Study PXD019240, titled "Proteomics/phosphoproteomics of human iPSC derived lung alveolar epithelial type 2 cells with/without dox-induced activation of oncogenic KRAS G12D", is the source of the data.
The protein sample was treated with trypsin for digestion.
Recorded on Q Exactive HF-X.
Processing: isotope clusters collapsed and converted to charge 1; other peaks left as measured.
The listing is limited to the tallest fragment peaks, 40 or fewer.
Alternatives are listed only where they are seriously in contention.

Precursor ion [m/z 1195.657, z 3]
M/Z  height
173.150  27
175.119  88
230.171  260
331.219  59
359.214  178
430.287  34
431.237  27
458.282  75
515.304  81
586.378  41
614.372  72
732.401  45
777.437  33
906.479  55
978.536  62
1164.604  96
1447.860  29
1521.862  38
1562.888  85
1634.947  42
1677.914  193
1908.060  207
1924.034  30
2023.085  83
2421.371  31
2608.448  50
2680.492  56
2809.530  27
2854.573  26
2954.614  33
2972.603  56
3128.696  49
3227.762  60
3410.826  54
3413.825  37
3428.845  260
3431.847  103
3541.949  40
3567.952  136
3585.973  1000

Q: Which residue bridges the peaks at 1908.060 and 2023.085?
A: Observed difference: 115.025. Matching residue: aspartate (D). Residue mass: 115.027.

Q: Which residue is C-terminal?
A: Residue: arginine (R).

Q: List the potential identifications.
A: (+229.16)-EVGVYEALK(+229.16)DDSWLK(+229.16)GEFVTTVQQR
Posterior probability: 99%
Close rivals: n/a

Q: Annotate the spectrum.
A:
| m/z | ion |
|---|---|
| 230.171 | cleaved tag |
| 1908.060 | y14 |
| 1677.914 | b11 |
| 359.214 | b1 |
| 1164.604 | y10 |
| 175.119 | y1 |
| 1562.888 | b10 |
| 2023.085 | y15 |
| 515.304 | b3 |
| 458.282 | b2 |
| 614.372 | b4 |
| 978.536 | y8 |
| 331.219 | a1 |
| 906.479 | b6 |
| 3410.826 | b24 |
| 2608.448 | y18 |
| 732.401 | y6 |
| 1634.947 | y12 |
| 586.378 | a4 |
| 1521.862 | y11 |
| 430.287 | a2 |
| 777.437 | b5 |
| 2954.614 | b20 |
| 2421.371 | b15 |
| 1447.860 | b9 |
| 431.237 | y3 |

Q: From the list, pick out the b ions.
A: b1, b2, b3, b4, b5, b6, b9, b10, b11, b15, b20 and b24.

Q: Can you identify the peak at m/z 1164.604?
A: Ion: y10. m/z: 1164.604. Corresponds to the last 10 residues (GEFVTTVQQR), charge 1+.

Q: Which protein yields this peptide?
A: Malate dehydrogenase, cytoplasmic (MDH1, P40925), residues 206 to 230.

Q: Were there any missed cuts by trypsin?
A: 2 missed: after K9 and K15.